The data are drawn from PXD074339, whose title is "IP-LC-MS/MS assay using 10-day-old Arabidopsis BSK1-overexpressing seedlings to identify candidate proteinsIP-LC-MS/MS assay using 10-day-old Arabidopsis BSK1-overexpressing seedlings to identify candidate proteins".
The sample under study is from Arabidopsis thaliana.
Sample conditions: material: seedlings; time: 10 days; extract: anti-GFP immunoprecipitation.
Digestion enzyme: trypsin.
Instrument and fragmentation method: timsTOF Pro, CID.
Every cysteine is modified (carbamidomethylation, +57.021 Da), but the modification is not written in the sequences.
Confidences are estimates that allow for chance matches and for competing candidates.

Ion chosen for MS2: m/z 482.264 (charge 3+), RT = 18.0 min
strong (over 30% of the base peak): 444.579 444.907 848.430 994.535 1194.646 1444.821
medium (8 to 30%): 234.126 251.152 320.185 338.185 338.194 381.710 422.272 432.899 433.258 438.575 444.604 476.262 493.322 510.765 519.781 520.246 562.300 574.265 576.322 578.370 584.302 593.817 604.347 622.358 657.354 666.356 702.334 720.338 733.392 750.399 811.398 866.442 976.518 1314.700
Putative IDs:
- LHSIKDEEAKFK 99%
Modified residues: none
Formula: C65H105N17O20
Explained intensity: 54%
Bonds covered: 9 of 11
Measured neutral mass: 1443.770 Da
Order taken from the database: D6-E7, F11-K12
Labelled peaks: y10+ = 1194.65; y8+ = 994.54; y7-H2O+ = 848.43; precursor-H2O+++ = 476.26; y5+ = 622.36; y7+ = 866.44; b3+ = 338.19; y8-H2O+ = 976.52; y11-NH3+ = 1314.70; y11++ = 666.36; y4+ = 493.32; b2+ = 251.15; y3+ = 422.27; y6-H2O+ = 733.39; y11-H2O++ = 657.35; b4-H2O+ = 433.26; y5-H2O+ = 604.35; b10++ = 576.32